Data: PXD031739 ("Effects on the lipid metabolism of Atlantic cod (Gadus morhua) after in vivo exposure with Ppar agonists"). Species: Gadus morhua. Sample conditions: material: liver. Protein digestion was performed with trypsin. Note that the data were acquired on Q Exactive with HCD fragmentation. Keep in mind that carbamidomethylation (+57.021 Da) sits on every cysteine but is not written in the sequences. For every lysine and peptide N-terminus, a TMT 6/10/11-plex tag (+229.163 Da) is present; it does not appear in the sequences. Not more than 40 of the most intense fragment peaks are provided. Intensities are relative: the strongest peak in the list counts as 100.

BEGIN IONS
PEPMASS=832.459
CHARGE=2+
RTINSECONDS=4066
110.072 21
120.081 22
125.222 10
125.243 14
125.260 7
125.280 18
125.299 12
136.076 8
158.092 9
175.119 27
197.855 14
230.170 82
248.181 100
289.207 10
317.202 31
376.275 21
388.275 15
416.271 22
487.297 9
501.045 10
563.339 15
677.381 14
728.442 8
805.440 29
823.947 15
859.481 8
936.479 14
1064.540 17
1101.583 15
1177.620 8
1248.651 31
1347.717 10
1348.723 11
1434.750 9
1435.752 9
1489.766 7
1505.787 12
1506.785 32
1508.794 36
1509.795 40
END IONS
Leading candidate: SVFNQMQLAQLR
Reliability: near certain
Calculated mass: 1662.9079 Da; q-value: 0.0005
Ion assignments: 175.119 is y1; 487.297 is y4; 728.442 is y6; 859.481 is y7; 1101.583 is y9; 1347.717 is y11; 317.202 is b1; 416.271 is b2; 563.339 is b3; 677.381 is b4; 805.440 is b5; 936.479 is b6; 1064.540 is b7; 1177.620 is b8; 1248.651 is b9; 158.092 is y1-NH3; 289.207 is a1; 388.275 is a2; 823.947 is p-NH3++; 120.081 is immonium F; 230.170 is whole tag; 1348.723 is y11 isotope